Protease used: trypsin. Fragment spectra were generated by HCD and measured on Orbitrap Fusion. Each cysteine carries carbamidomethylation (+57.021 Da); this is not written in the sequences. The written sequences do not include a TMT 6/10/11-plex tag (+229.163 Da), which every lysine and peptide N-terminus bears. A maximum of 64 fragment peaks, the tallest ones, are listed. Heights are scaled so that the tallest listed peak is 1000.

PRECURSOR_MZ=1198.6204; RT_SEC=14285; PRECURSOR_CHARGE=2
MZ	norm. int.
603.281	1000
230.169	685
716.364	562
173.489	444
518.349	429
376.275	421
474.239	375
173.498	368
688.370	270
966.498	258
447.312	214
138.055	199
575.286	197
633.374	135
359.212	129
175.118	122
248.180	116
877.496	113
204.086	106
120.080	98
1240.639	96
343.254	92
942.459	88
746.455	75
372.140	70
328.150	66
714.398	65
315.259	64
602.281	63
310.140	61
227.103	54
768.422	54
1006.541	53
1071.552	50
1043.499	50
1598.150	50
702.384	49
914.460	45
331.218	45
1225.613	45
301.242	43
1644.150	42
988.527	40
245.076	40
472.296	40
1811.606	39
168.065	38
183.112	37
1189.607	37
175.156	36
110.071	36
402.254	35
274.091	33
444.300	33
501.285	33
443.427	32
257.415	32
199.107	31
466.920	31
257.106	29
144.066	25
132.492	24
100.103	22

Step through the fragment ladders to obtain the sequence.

The precursor is at m/z 1198.6204, its charge is 2+, and its neutral mass is 2395.226 Da.

Take water plus a proton (19.018) as the start and read the y series from the C-terminus:
y1 376.275: +357.257 = K(+229.16)
y2 447.312: +71.037 = A
y3 518.349: +71.037 = A
y4 633.374: +115.025 = D
y5 746.455: +113.081 = L/I
y6 877.496: +131.041 = M
y7 1006.541: +129.045 = E
y9 1240.639: +234.098 = a gap that could be A + Y, or F + S, or H + P
Step from the last y ion to MH+: 1155.59 = a gap, left open

Reading from the N-terminal end, the b series starts at a proton (1.007):
b1 359.212: +358.205 = E with the terminal +229.16
b2 474.239: +115.027 = D
b3 603.281: +129.042 = E
b4 716.364: +113.083 = L/I
b6 942.459: +226.095 = a gap that could be E + P
b7 1043.499: +101.040 = T

Between the cleavages of b 1043.499 and y 1240.639, by the precursor mass: 113.10 = L/I

These singly charged ions give only part of the sequence: EDEL{226.095}TL{234.098}EMLDAAK. I and L are not distinguished.

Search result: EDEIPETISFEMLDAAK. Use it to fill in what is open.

- PE: calculated 226.095, observed 226.095
- SF: calculated 234.100, observed 234.098
Its calculated mass is 2395.223 Da, and the precursor gives 2395.226.

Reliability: very strong, 99%
Fragment matches: 120.080 = imm F; 199.107 = int(PE-CO); 227.103 = int(PE); 230.169 = intact tag; 245.076 = int(DE); 310.140 = int(PET-H2O); 328.150 = int(PET); 331.218 = a1; 359.212 = b1; 376.275 = y1; 447.312 = y2; 474.239 = b2; 518.349 = y3; 575.286 = a3; 603.281 = b3; 633.374 = y4; 688.370 = a4; 716.364 = b4; 746.455 = y5; 877.496 = y6; 914.460 = a6; 942.459 = b6; 988.527 = y7-H2O; 1006.541 = y7; 1043.499 = b7; 1189.607 = p-H2O^2; 1225.613 = b9-H2O; 1240.639 = y9